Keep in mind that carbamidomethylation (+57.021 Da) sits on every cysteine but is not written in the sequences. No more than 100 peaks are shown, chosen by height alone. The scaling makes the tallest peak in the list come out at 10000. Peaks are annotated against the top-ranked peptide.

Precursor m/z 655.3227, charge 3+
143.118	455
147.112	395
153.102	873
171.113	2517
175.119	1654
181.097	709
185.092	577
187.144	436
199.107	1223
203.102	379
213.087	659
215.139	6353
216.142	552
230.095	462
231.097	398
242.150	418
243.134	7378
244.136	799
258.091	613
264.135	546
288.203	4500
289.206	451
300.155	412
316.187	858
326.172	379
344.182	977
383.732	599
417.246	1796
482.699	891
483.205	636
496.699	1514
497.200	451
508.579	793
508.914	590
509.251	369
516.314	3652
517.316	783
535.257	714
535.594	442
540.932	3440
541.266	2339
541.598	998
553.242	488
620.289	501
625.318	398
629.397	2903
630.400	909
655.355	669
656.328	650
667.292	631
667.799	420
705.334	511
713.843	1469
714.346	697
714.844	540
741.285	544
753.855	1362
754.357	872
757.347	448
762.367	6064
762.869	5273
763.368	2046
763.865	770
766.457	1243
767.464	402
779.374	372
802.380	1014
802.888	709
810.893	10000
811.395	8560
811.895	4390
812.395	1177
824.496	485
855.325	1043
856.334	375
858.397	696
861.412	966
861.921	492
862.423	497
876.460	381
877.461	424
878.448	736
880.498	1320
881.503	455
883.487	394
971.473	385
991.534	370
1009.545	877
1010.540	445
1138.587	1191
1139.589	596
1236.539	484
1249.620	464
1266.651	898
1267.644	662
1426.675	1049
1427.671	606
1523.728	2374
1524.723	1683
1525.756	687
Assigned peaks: 175.119: y1 | 288.203: y2 | 417.246: y3 | 516.314: y4 | 629.397: y5 | 766.457: y6 | 383.732: y6++ | 880.498: y7 | 1009.545: y8 | 1138.587: y9 | 1266.651: y10 | 1426.675: y11 | 713.843: y11++ | 1523.728: y12 | 762.367: y12++ | 810.893: y13++ | 540.932: y13+++ | 861.412: y14++ | 243.134: b2 | 344.182: b3 | 991.534: y8-H2O | 1249.620: y10-NH3 | 625.318: y10-NH3++ | 705.334: y11-NH3++ | 753.855: y12-NH3++ | 802.380: y13-NH3++ | 326.172: b3-H2O | 215.139: a2 | 316.187: a3 | 171.113: int. TP-CO | 181.097: int. TP-H2O | 199.107: int. TP | 203.102: int. ET-CO | 213.087: int. ET-H2O | 230.095: int. PC-CO | 231.097: int. ET | 258.091: int. PC | 483.205: int. PPCQ | 741.285: int. PPCQQ[Deamidated]E | 216.142: a2 M+1 | 244.136: b2 M+1 | 289.206: y2 M+1 | 517.316: y4 M+1 | 541.266: y13+++ M+1 | 541.598: y13+++ M+2 | 630.400: y5 M+1 | 714.346: y11++ M+1 | 714.844: y11++ M+2 | 754.357: y12-NH3++ M+1 | 762.869: y12++ M+1 | 763.368: y12++ M+2 | 763.865: y12++ M+3 | 767.464: y6 M+1 | 802.888: y13-NH3++ M+1 | 811.395: y13++ M+1 | 811.895: y13++ M+2 | 812.395: y13++ M+3 | 861.921: y14++ M+1 | 862.423: y14++ M+2 | 881.503: y7 M+1 | 1010.540: y8 M+1 | 1139.589: y9 M+1 | 1267.644: y10 M+1 | 1427.671: y11 M+1 | 1524.723: y12 M+1
Peptide candidates:
#1 IETPPCQQ[Deamidated]ENHLVELR	0.80
#2 IETPPCQ[Deamidated]QENHLVELR	0.20

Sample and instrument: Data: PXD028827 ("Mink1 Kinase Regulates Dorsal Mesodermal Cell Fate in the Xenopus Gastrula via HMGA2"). In terms of species, the sample is from Xenopus tropicalis. Spectrometer: LTQ Orbitrap Elite.